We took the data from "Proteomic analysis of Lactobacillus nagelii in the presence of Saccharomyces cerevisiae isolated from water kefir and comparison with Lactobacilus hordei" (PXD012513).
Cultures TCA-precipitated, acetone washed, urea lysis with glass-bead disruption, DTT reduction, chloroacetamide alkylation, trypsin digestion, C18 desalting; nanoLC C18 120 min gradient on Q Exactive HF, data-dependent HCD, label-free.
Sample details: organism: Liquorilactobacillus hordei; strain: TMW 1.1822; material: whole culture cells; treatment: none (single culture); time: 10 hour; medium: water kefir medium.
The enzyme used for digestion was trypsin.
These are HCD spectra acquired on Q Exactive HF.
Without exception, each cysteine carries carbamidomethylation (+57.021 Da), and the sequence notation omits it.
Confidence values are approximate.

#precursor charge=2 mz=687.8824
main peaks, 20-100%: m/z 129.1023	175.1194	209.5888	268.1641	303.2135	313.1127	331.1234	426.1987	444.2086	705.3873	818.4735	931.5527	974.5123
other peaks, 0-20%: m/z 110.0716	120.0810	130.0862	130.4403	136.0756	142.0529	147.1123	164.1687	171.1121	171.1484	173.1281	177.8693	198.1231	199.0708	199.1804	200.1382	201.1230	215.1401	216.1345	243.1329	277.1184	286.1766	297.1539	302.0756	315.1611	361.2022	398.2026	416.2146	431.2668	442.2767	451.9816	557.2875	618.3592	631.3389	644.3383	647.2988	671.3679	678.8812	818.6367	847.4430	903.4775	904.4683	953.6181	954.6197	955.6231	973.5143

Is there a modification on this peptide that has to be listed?
Negative.

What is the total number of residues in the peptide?
The peptide is 12 residues long.

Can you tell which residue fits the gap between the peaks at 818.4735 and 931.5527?
The gap amounts to 113.0792; the matching residue is leucine or isoleucine (L/I) at residue mass 113.0841.

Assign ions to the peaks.
173.1281 int(IS-28), 175.1194 y1, 199.0708 b2-18, 201.1230 int(IS), 303.2135 y2, 313.1127 b3-18, 331.1234 b3, 416.2146 a4, 426.1987 b4-18, 444.2086 b4, 557.2875 b5, 618.3592 y5, 678.8812 precursor-18^2, 705.3873 y6, 818.4735 y7, 931.5527 y8

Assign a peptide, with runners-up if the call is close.
ESNLIISSIDKR, probability 99%

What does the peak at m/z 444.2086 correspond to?
m/z 444.2086 is identified as b4, representing the first 4 residues (ESNL), charge 1+.

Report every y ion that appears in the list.
y1, y2, y5, y6, y7 and y8.

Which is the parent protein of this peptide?
Transcriptional regulator CtsR (BSQ49_01495, A0A3S6QRY8, Liquorilactobacillus hordei), residues 115 to 126.